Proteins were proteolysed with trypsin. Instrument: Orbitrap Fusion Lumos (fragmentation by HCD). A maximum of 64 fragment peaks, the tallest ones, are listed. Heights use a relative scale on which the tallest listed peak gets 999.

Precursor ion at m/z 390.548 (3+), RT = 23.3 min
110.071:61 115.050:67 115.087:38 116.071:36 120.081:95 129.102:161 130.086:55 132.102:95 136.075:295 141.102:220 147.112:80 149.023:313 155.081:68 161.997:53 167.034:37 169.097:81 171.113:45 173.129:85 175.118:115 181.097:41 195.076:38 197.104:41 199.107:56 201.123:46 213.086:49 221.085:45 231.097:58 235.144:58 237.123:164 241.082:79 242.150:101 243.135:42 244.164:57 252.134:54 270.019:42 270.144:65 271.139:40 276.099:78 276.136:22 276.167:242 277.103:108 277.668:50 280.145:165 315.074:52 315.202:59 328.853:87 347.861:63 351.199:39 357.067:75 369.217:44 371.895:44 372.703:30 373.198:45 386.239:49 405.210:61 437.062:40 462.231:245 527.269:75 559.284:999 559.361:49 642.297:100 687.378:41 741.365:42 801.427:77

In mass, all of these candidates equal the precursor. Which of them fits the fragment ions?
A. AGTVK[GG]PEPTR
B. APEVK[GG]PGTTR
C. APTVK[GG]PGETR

Choose C, APTVK[GG]PGETR. Matched b and y ions stand at 2 for A, 3 for B and 10 for C.

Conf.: confident, 99%
Fragment ions: {"a2": 141.10, "PG internal": 155.08, "b2": 169.10, "PT-CO internal": 171.11, "TV-CO internal": 173.13, "y1": 175.12, "PT-H2O internal": 181.10, "PT internal": 199.11, "TV internal": 201.12, "ET-H2O internal": 213.09, "ET internal": 231.10, "a3": 242.15, "b3-H2O": 252.13, "b3": 270.14, "y5-H2O++": 271.14, "y2": 276.17, "y5++": 280.15, "b4-H2O": 351.20, "b4": 369.22, "y3": 405.21, "y4": 462.23, "y5": 559.28, "y6": 801.43}